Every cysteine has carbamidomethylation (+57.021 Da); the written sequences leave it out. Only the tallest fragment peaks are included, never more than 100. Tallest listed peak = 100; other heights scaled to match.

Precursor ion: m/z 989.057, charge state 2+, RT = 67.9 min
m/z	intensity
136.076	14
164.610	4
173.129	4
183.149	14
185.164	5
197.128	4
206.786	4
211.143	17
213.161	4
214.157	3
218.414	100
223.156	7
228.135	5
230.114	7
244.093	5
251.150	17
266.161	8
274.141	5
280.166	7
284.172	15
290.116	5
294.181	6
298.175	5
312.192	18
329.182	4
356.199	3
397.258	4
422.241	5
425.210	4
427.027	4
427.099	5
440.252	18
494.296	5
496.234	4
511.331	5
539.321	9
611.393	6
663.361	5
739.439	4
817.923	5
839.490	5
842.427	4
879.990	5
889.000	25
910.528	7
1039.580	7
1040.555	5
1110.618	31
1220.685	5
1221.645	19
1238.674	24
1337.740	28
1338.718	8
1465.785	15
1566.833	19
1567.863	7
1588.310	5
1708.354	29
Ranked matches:
1) ISPLTQVQAEADLTLLHK (confidence 99%)
Theoretical neutral mass: 1976.0942 Da
Cleavages seen: 13 of 17
Order not fixed by the main ion series: I1-S2, D12-L13, T14-L15, H17-K18
Fragment assignments: 173.129 -> a2, 266.161 -> y2-18, 280.166 -> b3-18, 284.172 -> y2, 294.181 -> int PLT-18, 298.175 -> b3, 312.192 -> int PLT, 329.182 -> int TQV, 397.258 -> y3, 440.252 -> int PLTQ, 494.296 -> b5-18, 539.321 -> int PLTQV, 611.393 -> y5, 739.439 -> b7, 839.490 -> y7, 879.990 -> y16-18^2+, 889.000 -> y16^2+, 910.528 -> y8, 1039.580 -> y9, 1110.618 -> y10, 1220.685 -> y11-18, 1221.645 -> y11-17, 1238.674 -> y11, 1337.740 -> y12, 1465.785 -> y13, 1566.833 -> y14

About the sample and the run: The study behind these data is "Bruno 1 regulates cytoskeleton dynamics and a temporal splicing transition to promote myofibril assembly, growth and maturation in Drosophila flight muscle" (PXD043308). Sample organism: Drosophila melanogaster. Conditions of this sample: material: flight muscle. Digestion: trypsin. Instrument: Q Exactive HF; fragmentation: HCD.